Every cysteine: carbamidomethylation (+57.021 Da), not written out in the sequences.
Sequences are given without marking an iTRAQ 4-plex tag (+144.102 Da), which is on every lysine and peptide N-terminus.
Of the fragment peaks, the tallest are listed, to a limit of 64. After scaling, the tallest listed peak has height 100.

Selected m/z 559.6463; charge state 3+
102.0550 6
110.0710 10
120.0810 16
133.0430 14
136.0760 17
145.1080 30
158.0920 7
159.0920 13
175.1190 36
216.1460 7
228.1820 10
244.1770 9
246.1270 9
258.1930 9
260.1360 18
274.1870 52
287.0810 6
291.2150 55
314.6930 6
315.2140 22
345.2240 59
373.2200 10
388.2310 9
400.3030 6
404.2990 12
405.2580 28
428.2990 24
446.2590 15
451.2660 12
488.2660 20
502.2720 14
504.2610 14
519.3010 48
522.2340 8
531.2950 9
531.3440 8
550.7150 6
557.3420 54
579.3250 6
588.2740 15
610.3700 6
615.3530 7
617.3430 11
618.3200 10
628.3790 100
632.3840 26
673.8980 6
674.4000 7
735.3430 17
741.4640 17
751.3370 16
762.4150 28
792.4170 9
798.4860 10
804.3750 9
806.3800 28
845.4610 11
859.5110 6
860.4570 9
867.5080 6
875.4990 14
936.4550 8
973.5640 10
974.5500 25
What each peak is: [(628.3790, "b5"), (291.2150, "y1"), (557.3420, "b4"), (274.1870, "y1-NH3"), (519.3010, "y3"), (145.1080, "intact tag"), (405.2580, "y2"), (632.3840, "y4"), (428.2990, "b3"), (315.2140, "b2"), (741.4640, "b6"), (502.2720, "y3-NH3"), (133.0430, "immonium C(cam)"), (798.4860, "b7"), (792.4170, "y5"), (388.2310, "y2-NH3"), (216.1460, "b1"), (615.3530, "y4-NH3"), (102.0550, "immonium E"), (867.5080, "b8-H2O"), (400.3030, "a3"), (610.3700, "b5-H2O")]
Peptide: AVLEALGSCLNNK
Certainty: 99%
Modifications: only the fixed ones
Monoisotopic mass: 1675.9171 Da
Share of listed intensity explained: 49%
Bonds covered: 12 of 12
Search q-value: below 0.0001
Organism: Mus musculus
Observed mass: 1675.917 Da
Order taken from the database: none

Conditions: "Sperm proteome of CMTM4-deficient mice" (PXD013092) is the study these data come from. The biological source of the sample is Mus musculus. For digestion, trypsin was used. Recorded on Q Exactive.